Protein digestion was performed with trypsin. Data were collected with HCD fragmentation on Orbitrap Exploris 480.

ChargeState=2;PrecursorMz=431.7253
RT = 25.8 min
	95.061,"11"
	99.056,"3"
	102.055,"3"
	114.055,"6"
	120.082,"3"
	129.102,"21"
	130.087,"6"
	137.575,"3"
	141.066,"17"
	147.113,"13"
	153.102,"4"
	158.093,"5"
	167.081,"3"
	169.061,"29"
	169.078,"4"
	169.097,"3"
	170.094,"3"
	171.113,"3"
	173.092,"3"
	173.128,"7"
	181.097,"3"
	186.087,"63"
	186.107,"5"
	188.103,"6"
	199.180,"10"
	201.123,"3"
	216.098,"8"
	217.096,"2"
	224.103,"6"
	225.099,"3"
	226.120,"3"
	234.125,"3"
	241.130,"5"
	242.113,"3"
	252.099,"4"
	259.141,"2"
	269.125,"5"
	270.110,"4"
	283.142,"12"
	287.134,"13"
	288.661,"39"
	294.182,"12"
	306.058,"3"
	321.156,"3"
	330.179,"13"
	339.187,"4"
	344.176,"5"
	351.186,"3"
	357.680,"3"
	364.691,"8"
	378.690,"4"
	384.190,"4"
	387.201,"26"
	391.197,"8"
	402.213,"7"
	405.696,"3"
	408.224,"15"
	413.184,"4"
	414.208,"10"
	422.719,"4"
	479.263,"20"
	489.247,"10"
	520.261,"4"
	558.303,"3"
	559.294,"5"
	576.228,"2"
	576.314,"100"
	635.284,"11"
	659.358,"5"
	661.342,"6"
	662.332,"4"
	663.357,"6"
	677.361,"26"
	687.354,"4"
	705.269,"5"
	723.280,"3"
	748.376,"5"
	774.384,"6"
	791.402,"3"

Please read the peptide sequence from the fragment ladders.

Since the precursor at m/z 431.7253 has charge 2+, its neutral mass is 861.436 Da.

y ladder from the C-terminus, baseline water + proton = 19.018:
y1 147.113: +128.095 = K
y2 294.182: +147.069 = F
y3 408.224: +114.042 = N
y4 479.263: +71.039 = A
y5 576.314: +97.051 = P
y6 677.361: +101.047 = T
y7 791.402: +114.041 = N
Difference between MH+ and the last y ion: 71.04 = A

Start at 1.007 (a proton) and follow the b series from the N-terminus:
b2 186.087: +185.080 = a gap, perhaps A + N, or G + Q
b3 287.134: +101.047 = T
b4 384.190: +97.056 = P

Answer: the peptide is ANTPANFK, with calculated mass 861.434 Da.

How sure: firm
Fragment annotation: {"120.082": "immonium F", "129.102": "y1-H2O+", "130.087": "y1-NH3+", "147.113": "y1+", "158.093": "a2+", "169.061": "b2-NH3+", "169.097": "int PA", "186.087": "b2+", "188.103": "int NT-CO", "216.098": "int NT", "259.141": "a3+", "269.125": "b3-H2O+", "270.110": "b3-NH3+", "283.142": "int PAN", "287.134": "b3+", "288.661": "y5++", "294.182": "y2+", "330.179": "y6-H2O++", "339.187": "y6++", "384.190": "b4+", "387.201": "y7-H2O++", "391.197": "y3-NH3+", "408.224": "y3+", "422.719": "p-H2O++", "479.263": "y4+", "559.294": "y5-NH3+", "576.314": "y5+", "659.358": "y6-H2O+", "677.361": "y6+", "774.384": "y7-NH3+", "791.402": "y7+"}